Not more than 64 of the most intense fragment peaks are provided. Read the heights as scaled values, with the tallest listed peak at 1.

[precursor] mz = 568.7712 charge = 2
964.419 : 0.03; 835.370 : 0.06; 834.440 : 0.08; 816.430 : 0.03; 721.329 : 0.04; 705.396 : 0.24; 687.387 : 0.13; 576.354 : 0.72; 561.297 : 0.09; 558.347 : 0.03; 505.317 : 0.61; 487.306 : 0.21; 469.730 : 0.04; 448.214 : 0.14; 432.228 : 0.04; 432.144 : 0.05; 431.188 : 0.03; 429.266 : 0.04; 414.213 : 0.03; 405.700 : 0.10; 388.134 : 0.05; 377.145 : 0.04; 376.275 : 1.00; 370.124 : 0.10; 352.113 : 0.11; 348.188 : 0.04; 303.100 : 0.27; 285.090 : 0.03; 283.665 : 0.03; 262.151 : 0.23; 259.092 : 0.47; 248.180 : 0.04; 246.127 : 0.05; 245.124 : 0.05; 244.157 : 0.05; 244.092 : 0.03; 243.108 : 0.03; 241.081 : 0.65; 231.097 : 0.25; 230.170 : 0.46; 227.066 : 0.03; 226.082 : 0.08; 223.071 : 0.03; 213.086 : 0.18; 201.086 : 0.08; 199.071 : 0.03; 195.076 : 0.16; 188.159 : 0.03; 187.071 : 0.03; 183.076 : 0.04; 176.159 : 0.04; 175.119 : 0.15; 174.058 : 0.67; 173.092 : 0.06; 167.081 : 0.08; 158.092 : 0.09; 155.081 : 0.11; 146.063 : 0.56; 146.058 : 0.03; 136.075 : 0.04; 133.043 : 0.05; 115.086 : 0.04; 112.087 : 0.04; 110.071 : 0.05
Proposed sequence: [+42.0106]-MEEEEAK[+229.1629]
Posterior probability: 60%
Runners-up: [+42.0106]-MEEEAEK[+229.1629] (35%)
Precursor neutral mass: 1135.528 Da
Annotated peaks for the first candidate:
y1: 376.275
y3: 576.354
y4: 705.396
y5: 834.440
b1: 174.058
b2: 303.100
b3: 432.144
y3-18: 558.347
y4-18: 687.387
y5-18: 816.430
b2-18: 285.090
a1: 146.063
internal EA-28: 173.092
internal EA-18: 183.076
internal EA: 201.086
internal EE-28: 231.097
internal EE-18: 241.081
internal EE: 259.092
internal EEE-18: 370.124
internal EEE: 388.134
tag ion: 230.170

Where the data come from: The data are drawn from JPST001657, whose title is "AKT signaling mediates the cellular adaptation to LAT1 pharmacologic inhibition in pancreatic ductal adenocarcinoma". The sample material stems from Homo sapiens. Digestion of the proteins employed trypsin. MS instrument: Q Exactive.